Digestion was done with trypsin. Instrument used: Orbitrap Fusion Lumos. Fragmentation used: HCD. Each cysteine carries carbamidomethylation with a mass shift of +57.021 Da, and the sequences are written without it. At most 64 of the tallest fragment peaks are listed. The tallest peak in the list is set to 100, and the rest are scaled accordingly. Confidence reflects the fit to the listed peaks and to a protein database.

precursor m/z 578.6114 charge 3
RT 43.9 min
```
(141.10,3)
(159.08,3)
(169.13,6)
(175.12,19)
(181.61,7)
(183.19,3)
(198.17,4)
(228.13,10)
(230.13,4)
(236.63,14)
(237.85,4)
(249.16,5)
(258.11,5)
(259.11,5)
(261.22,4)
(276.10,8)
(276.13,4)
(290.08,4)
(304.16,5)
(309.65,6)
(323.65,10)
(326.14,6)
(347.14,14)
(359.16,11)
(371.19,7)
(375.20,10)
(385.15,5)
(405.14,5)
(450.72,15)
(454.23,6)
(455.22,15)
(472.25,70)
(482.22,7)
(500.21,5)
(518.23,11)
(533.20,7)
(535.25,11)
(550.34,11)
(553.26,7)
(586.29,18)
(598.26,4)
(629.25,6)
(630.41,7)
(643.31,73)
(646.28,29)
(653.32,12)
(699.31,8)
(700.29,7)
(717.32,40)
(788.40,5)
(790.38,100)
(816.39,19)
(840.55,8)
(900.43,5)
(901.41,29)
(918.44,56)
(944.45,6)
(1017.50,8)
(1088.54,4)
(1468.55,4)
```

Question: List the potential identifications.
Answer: LGEAM(+15.99)QAVQFGNPAER - 99%

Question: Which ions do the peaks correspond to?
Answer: 175.12 = y1+ | 228.13 = VQ internal | 236.63 = y4++ | 258.11 = GEA internal | 276.10 = M(+15.99)Q internal | 276.13 = QF internal | 304.16 = y2+ | 347.14 = AM(+15.99)Q internal | 371.19 = b4+ | 375.20 = y3+ | 405.14 = GEAM(+15.99) internal | 450.72 = y8-H2O++ | 454.23 = b5-CH4SO+ | 455.22 = y4-NH3+ | 472.25 = y4+ | 500.21 = b5-H2O+ | 518.23 = b5+ | 586.29 = y5+ | 629.25 = b6-NH3+ | 643.31 = y6+ | 646.28 = b6+ | 653.32 = b7-CH4SO+ | 699.31 = b7-H2O+ | 700.29 = b7-NH3+ | 717.32 = b7+ | 790.38 = y7+ | 816.39 = b8+ | 900.43 = y8-H2O+ | 901.41 = y8-NH3+ | 918.44 = y8+ | 944.45 = b9+ | 1017.50 = y9+ | 1088.54 = y10+

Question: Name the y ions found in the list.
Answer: y1, y2, y3, y4, y5, y6, y7, y8, y9 and y10.